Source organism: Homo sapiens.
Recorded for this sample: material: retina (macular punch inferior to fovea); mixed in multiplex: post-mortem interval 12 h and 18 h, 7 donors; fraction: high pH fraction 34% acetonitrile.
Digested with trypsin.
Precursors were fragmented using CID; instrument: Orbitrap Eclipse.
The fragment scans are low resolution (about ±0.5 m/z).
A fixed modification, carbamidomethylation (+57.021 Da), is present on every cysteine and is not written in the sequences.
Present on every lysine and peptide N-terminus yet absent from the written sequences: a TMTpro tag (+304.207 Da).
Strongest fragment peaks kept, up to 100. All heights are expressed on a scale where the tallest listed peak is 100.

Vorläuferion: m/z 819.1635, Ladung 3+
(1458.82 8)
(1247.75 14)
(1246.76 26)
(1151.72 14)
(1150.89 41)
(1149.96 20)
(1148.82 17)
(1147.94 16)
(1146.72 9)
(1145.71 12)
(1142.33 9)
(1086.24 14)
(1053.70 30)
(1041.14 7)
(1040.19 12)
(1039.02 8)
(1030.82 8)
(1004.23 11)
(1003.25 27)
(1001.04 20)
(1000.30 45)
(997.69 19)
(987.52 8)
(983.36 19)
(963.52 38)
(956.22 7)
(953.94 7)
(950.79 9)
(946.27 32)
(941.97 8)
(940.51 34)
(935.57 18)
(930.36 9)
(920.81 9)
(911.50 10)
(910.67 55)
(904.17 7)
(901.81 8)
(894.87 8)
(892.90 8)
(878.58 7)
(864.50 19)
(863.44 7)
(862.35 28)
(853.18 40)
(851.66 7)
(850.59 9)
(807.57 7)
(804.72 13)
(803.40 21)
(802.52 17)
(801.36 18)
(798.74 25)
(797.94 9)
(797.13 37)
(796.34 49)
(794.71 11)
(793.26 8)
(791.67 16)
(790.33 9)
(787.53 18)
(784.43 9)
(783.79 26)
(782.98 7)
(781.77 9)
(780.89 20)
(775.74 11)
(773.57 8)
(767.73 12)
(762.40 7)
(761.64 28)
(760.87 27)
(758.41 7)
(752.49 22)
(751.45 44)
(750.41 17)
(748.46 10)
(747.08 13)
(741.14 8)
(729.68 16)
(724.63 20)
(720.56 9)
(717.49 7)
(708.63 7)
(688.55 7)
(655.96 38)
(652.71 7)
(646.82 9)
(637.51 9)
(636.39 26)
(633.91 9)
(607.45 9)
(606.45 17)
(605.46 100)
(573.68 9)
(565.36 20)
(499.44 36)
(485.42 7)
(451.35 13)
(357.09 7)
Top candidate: KLFPDTPLALDANK [confident]
Mods: only the fixed ones
Elemental formula: C95[13C]21H190N20[15N]6O30
Monoisotopic mass: 2454.4668 Da
Mass error: +0.8 ppm
Intensity explained: 41%
Backbone bonds with an ion: 10 of 13
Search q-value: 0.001
Source protein: Interleukin enhancer-binding factor 3 (ILF3, Q12906)
Position in protein: 587-600
Order not fixed by the main ion series: K1-L2, P4-D5, P7-L8
Fragment assignments: 451.35 is y1, 565.36 is y2, 636.39 is y3, 751.45 is y4, 864.50 is y5, 935.57 is y6, 1145.71 is y8, 573.68 is y8++, 1246.76 is y9, 1458.82 is y11, 803.40 is y12++, 850.59 is b2, 997.69 is b3, 499.44 is b3++, 605.46 is b5++, 655.96 is b6++, 760.87 is b8++, 796.34 is b9++, 853.18 is b10++, 910.67 is b11++, 946.27 is b12++, 1003.25 is b13++, 637.51 is y3 13C, 752.49 is y4 13C, 1146.72 is y8 13C, 1247.75 is y9 13C